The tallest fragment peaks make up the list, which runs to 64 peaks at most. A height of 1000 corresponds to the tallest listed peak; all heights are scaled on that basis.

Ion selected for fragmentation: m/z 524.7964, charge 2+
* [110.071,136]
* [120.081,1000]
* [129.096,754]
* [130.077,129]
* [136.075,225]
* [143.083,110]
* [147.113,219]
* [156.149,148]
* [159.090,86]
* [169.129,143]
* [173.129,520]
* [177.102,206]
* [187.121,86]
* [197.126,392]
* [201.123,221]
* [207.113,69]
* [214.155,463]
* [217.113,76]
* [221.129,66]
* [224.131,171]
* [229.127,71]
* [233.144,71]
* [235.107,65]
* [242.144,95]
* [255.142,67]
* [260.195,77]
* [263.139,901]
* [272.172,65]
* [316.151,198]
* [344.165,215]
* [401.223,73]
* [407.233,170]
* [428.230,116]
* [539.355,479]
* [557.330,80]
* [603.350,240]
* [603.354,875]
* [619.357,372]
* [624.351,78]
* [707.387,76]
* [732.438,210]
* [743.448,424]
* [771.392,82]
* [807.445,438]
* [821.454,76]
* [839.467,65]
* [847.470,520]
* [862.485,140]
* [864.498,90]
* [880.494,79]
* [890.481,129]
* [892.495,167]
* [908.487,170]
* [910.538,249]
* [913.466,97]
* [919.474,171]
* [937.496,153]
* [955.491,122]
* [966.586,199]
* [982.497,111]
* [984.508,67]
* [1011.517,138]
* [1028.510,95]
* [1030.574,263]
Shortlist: {"QIGFPVM[+15.9949]IK": "confident"}
Theoretical neutral mass: 1047.5787 Da
Precursor mass error: -0.4 ppm
Matched intensity: 33%
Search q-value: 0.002
Precursor neutral mass: 1047.578 Da
Residues the ladder does not order: Q1-I2, G3-F4, P5-V6
Annotation: 120.081 = immonium F; 603.354 = y5+; 539.355 = y5-CH4SO+; 214.155 = a2+; 807.445 = y7+; 743.448 = y7-CH4SO+; 147.113 = y1+; 344.165 = PVM[+15.9949] internal; 407.233 = y3+; 428.230 = b4-H2O+; 771.392 = b7-H2O+; 624.351 = b6-H2O+; 260.195 = y2+

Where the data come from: Proteins were cut into peptides with trypsin.